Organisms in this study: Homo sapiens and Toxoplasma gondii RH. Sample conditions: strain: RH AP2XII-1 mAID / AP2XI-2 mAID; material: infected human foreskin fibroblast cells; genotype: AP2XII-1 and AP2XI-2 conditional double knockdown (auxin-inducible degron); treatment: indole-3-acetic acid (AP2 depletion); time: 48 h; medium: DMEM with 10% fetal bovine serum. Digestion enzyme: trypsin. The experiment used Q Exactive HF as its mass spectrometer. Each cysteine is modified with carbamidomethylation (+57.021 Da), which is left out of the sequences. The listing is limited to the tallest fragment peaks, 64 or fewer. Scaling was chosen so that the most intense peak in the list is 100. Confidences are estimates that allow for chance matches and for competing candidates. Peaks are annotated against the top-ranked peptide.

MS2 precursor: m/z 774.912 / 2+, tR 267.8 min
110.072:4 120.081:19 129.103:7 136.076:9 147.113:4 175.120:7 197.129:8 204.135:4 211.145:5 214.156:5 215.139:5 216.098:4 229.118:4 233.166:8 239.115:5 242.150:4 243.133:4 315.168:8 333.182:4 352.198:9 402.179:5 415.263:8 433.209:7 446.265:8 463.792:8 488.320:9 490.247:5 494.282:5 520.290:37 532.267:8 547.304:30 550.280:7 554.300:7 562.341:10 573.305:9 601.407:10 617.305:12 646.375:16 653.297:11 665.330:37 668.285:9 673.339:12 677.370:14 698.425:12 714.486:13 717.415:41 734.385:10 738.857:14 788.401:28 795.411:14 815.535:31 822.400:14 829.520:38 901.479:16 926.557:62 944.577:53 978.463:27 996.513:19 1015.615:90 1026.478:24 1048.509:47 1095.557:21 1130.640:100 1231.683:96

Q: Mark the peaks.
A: 175.120: y1; 488.320: y4; 601.407: y5; 714.486: y6; 815.535: y7; 944.577: y8; 1015.615: y9; 1130.640: y10; 1231.683: y11; 463.792: y8-H2O++; 197.129: int(TL-H2O); 215.139: int(TL)

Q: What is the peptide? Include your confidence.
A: {"TSETDAETLLSLLR": "99%"}

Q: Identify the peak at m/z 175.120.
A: Identity of m/z 175.120: y1 - the last residue (R), charge 1+.

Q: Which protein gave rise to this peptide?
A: SPRY domain-containing protein (BN1205_027710, B6KRH9, Toxoplasma gondii), residues 578 to 591.